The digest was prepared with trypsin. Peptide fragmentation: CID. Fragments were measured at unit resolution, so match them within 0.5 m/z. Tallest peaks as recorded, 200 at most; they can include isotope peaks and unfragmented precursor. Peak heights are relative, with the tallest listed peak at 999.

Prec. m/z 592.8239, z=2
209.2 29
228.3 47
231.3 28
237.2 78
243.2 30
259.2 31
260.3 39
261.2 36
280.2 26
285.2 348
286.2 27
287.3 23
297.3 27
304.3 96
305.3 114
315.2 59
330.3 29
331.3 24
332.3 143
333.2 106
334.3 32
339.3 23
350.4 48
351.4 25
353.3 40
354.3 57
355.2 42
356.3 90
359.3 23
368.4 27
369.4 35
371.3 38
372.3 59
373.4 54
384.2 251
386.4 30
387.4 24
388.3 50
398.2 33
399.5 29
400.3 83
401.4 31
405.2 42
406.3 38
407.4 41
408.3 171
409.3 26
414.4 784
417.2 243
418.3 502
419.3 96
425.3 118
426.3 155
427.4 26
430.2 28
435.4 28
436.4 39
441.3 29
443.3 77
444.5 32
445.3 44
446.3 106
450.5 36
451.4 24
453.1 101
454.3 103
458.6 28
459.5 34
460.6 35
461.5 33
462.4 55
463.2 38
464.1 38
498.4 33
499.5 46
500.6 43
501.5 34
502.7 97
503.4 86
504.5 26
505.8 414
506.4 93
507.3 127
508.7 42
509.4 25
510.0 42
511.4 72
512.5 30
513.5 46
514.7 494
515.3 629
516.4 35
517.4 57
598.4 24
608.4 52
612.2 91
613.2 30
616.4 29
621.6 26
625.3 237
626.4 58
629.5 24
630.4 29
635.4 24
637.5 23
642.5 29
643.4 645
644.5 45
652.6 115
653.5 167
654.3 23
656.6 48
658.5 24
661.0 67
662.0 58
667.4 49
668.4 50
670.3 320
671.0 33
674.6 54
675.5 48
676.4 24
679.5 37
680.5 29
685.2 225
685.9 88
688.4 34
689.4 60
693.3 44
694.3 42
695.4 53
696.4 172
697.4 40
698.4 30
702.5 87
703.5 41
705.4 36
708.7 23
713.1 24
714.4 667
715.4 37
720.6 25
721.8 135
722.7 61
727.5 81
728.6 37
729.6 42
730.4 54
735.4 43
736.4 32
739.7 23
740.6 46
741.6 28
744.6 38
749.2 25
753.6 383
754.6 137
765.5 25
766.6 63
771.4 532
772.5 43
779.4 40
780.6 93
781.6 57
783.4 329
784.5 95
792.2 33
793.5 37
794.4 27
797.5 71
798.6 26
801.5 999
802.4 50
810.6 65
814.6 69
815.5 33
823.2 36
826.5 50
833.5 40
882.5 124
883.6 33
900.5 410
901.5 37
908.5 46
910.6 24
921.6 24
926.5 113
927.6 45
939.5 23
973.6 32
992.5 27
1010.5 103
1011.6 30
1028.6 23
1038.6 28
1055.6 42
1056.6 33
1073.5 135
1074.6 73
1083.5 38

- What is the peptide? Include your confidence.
  1. GVQVSAQTPAAR - 99%

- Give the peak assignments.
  [(285.2, "b3"), (356.3, "a4"), (384.2, "b4"), (414.4, "y4"), (443.3, "a5"), (454.3, "b5-NH3"), (514.7, "y10++"), (515.3, "y5"), (516.4, "y5 isotope"), (625.3, "y6-H2O"), (643.4, "y6"), (644.5, "y6 isotope"), (653.5, "b7-NH3"), (654.3, "b7-NH3 isotope"), (670.3, "b7"), (696.4, "y7-H2O"), (714.4, "y7"), (715.4, "y7 isotope"), (771.4, "b8"), (772.5, "b8 isotope"), (801.5, "y8"), (802.4, "y8 isotope"), (882.5, "y9-H2O"), (900.5, "y9"), (901.5, "y9 isotope"), (939.5, "b10"), (1010.5, "b11"), (1028.6, "y10")]

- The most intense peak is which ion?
  The ion at m/z 801.5 is y8, corresponding to the last 8 residues (SAQTPAAR), charge 1+.